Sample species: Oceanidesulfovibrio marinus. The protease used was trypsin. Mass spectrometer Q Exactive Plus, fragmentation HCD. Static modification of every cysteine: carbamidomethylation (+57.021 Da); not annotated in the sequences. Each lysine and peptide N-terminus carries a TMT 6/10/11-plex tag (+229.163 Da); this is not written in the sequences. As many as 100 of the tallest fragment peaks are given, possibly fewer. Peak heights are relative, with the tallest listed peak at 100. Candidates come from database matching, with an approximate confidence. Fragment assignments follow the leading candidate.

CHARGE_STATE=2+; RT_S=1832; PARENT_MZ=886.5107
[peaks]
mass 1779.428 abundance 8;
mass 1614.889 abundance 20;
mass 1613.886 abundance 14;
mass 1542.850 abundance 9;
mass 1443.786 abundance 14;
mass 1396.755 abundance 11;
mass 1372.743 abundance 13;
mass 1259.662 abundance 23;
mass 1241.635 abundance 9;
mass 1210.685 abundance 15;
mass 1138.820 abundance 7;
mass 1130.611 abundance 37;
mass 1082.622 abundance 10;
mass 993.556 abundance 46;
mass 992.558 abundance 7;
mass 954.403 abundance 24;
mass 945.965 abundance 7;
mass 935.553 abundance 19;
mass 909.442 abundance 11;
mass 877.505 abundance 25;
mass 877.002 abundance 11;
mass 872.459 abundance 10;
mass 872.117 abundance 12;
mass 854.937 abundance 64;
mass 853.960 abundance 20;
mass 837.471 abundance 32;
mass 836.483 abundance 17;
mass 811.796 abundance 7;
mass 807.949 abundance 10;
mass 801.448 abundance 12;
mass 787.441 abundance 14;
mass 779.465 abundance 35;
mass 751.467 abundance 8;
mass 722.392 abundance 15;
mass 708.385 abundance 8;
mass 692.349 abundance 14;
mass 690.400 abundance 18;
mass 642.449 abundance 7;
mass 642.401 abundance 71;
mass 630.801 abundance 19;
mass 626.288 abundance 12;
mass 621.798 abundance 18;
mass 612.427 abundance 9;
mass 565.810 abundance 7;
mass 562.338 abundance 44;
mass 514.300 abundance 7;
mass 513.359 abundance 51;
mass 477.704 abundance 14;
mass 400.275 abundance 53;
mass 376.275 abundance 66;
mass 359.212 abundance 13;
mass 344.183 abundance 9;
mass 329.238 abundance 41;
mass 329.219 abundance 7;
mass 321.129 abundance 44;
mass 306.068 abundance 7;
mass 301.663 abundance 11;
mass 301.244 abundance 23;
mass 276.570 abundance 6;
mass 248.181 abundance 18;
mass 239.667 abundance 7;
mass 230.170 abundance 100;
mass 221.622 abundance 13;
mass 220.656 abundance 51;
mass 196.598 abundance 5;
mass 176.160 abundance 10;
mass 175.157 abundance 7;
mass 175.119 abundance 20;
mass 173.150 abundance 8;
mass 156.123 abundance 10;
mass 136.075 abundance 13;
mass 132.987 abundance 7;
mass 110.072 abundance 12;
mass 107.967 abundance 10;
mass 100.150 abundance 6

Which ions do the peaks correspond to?
376.275 -> y1 +K | 562.338 -> y3 +GE | 690.400 -> y4 +Q | 837.471 -> y5 +F | 993.556 -> y7 +GV | 1130.611 -> y8 +H | 565.810 -> y8(2+) | 1259.662 -> y9 +E | 1372.743 -> y10 +I | 1443.786 -> y11 +A | 722.392 -> y11(2+) | 329.238 -> b1 +V | 400.275 -> b2 +A | 513.359 -> b3 +I | 642.401 -> b4 +E | 779.465 -> b5 +H | 836.483 -> b6 +G | 935.553 -> b7 +V | 1082.622 -> b8 +F | 1210.685 -> b9 +Q | 1396.755 -> b11 +GE | 1241.635 -> y9-H2O | 301.244 -> a1 | 751.467 -> a5 | 877.505 -> precursor-H2O(2+) | 110.072 -> imm H | 230.170 -> cleaved tag

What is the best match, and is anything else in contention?
VAIEHGVFQGEK
Assignment confidence: 99%
Competing matches: none

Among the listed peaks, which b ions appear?
b1, b2, b3, b4, b5, b6, b7, b8, b9 and b11.